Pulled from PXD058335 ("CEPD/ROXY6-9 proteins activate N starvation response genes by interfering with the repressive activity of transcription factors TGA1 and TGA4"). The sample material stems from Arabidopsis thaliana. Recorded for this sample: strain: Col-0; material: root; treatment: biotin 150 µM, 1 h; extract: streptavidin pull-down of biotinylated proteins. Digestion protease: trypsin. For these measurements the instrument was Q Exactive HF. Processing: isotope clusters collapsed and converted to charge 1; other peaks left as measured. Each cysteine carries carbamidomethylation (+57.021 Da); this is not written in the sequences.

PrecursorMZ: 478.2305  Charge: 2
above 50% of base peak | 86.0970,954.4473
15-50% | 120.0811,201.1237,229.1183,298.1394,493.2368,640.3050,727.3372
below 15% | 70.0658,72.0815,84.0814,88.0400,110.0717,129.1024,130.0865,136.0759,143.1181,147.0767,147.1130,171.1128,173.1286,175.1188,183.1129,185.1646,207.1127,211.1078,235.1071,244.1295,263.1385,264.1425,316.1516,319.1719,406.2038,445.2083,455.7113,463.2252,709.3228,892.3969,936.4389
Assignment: (fo)-SISFSSSGR, probability 75% / S(fo)ISFSSSGR, probability 10%
Too few site-determining ions to place the modification firmly.
Fragment annotation (top candidate): {"175.1188": "y1 +R", "319.1719": "y3 +SG", "406.2038": "y4 +S", "493.2368": "y5 +S", "640.3050": "y6 +F", "727.3372": "y7 +S", "229.1183": "b2 +(fo)-SI", "316.1516": "b3 +S", "709.3228": "y7-H2O", "211.1078": "b2-H2O", "298.1394": "b3-H2O", "445.2083": "b4-H2O", "88.0400": "a1", "201.1237": "a2", "207.1127": "internal SF-CO", "235.1071": "internal SF", "86.0970": "imm(L/I)", "120.0811": "imm(F)"}